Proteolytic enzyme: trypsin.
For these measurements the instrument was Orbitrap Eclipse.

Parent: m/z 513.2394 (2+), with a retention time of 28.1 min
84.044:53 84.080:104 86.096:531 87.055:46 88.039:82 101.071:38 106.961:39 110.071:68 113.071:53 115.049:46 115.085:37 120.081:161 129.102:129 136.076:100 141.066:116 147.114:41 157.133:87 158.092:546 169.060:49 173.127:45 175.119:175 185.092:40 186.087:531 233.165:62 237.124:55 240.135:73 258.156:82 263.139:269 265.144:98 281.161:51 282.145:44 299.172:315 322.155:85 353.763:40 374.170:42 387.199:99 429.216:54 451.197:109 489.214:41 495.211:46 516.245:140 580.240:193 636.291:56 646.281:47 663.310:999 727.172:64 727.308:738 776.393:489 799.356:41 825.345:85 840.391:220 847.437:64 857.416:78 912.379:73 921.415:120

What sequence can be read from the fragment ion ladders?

The precursor ion (m/z 513.2394, charge 2+) has a neutral mass of 1024.464 Da.

y series (read from the C-terminus; start 19.018, water plus a proton):
y1 175.119: +156.101 = R
y2 322.155: +147.036 = M(+15.99)
y3 451.197: +129.042 = E
y4 580.240: +129.043 = E
y5 727.308: +147.068 = F
y6 840.391: +113.083 = L/I
Whole peptide (MH+) minus the last y ion: 185.08 = a gap consistent with A + N, or G + Q

The b ions, taken from the N-terminus, build up from a proton (1.007):
b2 186.087: +185.080 = a gap consistent with A + N, or G + Q
b3 299.172: +113.085 = L/I

These singly charged ions give only part of the sequence: <185.080>LFEEM(ox)R. Read L as L or I.

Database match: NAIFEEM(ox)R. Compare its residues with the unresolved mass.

185.080: NA, 185.080 by calculation
Calculated mass 1024.465 Da; observed 1024.464 Da.

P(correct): 0.99
Peak assignments: {"663.31": "y5-64", "727.31": "y5", "158.09": "a2", "186.09": "b2", "86.10": "imm(L/I)", "776.39": "y6-64", "299.17": "b3", "840.39": "y6", "580.24": "y4", "175.12": "y1", "120.08": "imm(F)", "516.25": "y4-64", "451.20": "y3", "387.20": "y3-64", "322.16": "y2", "258.16": "y2-64", "847.44": "y7-64", "429.22": "b4-17", "84.04": "imm(E-18)", "281.16": "b3-18", "169.06": "b2-17", "87.06": "a1", "282.15": "b3-17"}